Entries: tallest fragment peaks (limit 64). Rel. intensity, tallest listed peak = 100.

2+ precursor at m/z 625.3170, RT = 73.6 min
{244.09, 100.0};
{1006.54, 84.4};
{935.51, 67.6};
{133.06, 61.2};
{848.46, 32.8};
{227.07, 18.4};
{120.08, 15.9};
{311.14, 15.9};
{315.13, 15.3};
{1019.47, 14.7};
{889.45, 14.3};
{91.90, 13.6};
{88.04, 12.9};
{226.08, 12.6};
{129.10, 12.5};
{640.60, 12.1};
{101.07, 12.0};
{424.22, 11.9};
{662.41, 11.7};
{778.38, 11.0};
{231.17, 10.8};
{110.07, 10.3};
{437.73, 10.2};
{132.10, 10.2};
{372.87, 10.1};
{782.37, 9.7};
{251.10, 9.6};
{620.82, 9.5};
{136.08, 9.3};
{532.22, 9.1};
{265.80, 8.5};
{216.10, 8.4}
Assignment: DQASWRFQVL
Match confidence: fairly high
Alternative assignments: none
Elemental formula: C57H84N16O16; Error: -4.5 ppm; Share of listed intensity explained: 59%; Cleavages seen: 5 of 9; Source protein: Homeobox protein OTX1 (OTX1, P32242); Species: Homo sapiens; Observed mass: 1248.619 Da; Residues the ladder does not order: D1-Q2, S4-W5, R6-Q8
Explained peaks: 244.09 [b2], 1006.54 [y8], 935.51 [y7], 227.07 [b2-NH3], 120.08 [Imm-F], 315.13 [b3], 1019.47 [b8], 88.04 [a1], 226.08 [b2-H2O], 101.07 [Imm-Q], 662.41 [y5], 231.17 [y2], 132.10 [y1], 216.10 [a2]

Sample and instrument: Species: Homo sapiens. Fragmented by HCD.